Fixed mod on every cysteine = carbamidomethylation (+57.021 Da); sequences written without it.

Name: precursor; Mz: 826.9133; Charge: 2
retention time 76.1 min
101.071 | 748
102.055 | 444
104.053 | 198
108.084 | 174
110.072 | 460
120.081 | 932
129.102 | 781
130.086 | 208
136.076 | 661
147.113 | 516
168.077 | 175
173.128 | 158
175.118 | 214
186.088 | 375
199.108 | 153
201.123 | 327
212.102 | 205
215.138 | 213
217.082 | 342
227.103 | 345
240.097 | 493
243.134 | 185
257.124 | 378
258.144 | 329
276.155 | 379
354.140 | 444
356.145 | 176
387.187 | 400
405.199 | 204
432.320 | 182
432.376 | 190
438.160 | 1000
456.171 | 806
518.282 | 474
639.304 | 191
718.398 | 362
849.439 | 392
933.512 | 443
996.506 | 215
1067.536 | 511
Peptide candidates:
  QGADTLAFMSLLEEK 99%
Modifications: none | Theoretical neutral mass: 1651.8127 Da | Explained intensity: 73% | Backbone bonds with an ion: 10 of 14 | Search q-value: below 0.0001 | Source protein: Metaxin-1 (Mtx1, P47802) | Organism: Mus musculus | Observed mass: 1651.812 Da
Marked peaks:
101.071 | 748 = a1+
102.055 | 444 = immonium E
104.053 | 198 = immonium M
108.084 | 174 = ?
110.072 | 460 = ?
120.081 | 932 = immonium F
129.102 | 781 = y1-H2O+
130.086 | 208 = y1-NH3+
136.076 | 661 = ?
147.113 | 516 = y1+
168.077 | 175 = b2-H2O+
173.128 | 158 = int SL-CO
175.118 | 214 = ?
186.088 | 375 = b2+
199.108 | 153 = ?
201.123 | 327 = int SL
212.102 | 205 = ?
215.138 | 213 = int TL
217.082 | 342 = int DT
227.103 | 345 = ?
240.097 | 493 = b3-NH3+
243.134 | 185 = int LE
257.124 | 378 = b3+
258.144 | 329 = y2-H2O+
276.155 | 379 = y2+
354.140 | 444 = b4-H2O+
356.145 | 176 = ?
387.187 | 400 = y3-H2O+
405.199 | 204 = y3+
432.320 | 182 = ?
432.376 | 190 = ?
438.160 | 1000 = ?
456.171 | 806 = b5-NH3+
518.282 | 474 = y4+
639.304 | 191 = b7-H2O+
718.398 | 362 = y6+
849.439 | 392 = y7+
933.512 | 443 = ?
996.506 | 215 = y8+
1067.536 | 511 = y9+

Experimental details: Biological source: Mus musculus. Sample conditions: strain: C57BL/6J; material: hippocampus; time: 7 days after status epilepticus induction. Cleaved with trypsin. The mass spectrometer used for acquisition was Q Exactive.